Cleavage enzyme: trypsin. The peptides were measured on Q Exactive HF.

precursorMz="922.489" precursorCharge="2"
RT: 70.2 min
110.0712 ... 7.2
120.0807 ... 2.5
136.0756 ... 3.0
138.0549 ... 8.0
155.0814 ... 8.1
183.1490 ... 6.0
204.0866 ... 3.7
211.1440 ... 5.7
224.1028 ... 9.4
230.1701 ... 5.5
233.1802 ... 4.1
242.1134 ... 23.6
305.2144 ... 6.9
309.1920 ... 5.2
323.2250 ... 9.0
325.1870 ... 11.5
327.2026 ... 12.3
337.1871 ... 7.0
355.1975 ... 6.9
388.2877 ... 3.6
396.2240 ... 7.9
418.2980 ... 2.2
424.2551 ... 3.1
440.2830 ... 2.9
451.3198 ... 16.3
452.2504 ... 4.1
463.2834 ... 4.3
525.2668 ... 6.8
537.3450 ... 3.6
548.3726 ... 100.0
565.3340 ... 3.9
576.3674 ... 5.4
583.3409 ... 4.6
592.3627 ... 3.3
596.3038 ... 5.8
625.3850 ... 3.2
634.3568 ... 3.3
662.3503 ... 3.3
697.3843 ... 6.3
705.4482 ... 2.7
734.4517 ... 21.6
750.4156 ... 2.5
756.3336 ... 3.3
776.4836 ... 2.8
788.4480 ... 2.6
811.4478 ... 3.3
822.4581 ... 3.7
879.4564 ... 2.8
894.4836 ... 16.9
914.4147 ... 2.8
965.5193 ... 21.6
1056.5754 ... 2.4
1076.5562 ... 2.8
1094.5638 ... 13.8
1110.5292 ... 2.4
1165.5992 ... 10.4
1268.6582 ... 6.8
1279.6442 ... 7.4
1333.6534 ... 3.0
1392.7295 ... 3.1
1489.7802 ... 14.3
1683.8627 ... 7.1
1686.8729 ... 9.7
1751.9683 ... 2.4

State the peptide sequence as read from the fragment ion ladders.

The precursor sits at m/z 922.489 with charge 2+, so the neutral mass is 1842.963 Da.

The y series is read from the C-terminus and starts from water plus a proton (19.018):
y1 451.3198: +432.3020 = K(+304.21)
y2 548.3726: +97.0528 = P
y3 734.4517: +186.0791 = W
y4 894.4836: +160.0319 = C(+57.02)
y5 965.5193: +71.0357 = A
y6 1094.5638: +129.0445 = E
y7 1165.5992: +71.0354 = A
y8 1279.6442: +114.0450 = N
y9 1392.7295: +113.0853 = L/I
y10 1489.7802: +97.0507 = P
From the final y ion to the whole peptide (MH+): 354.19 = a gap of unknown composition

b series, N-terminal end first, starting from the mass of a proton (1.007):
b2 155.0814: +154.0741 = a gap that could be G + P
b3 242.1134: +87.0320 = S
b4 355.1975: +113.0841 = L/I
b5 452.2504: +97.0529 = P
b6 565.3340: +113.0836 = L/I
b8 750.4156: +185.0816 = a gap that could be A + N, or G + Q
b9 879.4564: +129.0408 = E
b11 1110.5292: +231.0728 = a gap that could be A + C(+57.02)
Subtracting water and the last b ion from MH+: 715.43 = a gap of unknown composition

So far the sequence reads [gap 154.0741]SLPLNAEAC(+57.02)WPK(+304.21), with masses in place of the unread parts. Mass does not tell L from I, so L stands for either.

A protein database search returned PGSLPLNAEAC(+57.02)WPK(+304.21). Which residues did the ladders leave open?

The gap of 154.0741 is PG, calculated 154.074.
Its calculated mass is 1842.962 Da, and the precursor gives 1842.963.

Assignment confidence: 99%
Explained peaks:
155.08,b2
183.15,LP-CO internal
211.14,LP internal
224.10,b3-H2O
242.11,b3
305.21,cleaved tag
325.19,PLN internal
327.20,a4
337.19,b4-H2O
355.20,b4
396.22,PLNA internal
424.26,a5
451.32,y1
452.25,b5
525.27,PLNAE internal
548.37,y2
565.33,b6
596.30,PLNAEA internal
662.35,b7-NH3
734.45,y3
750.42,b8
879.46,b9
894.48,y4
965.52,y5
1076.56,y6-H2O
1094.56,y6
1110.53,b11
1165.60,y7
1279.64,y8
1392.73,y9
1489.78,y10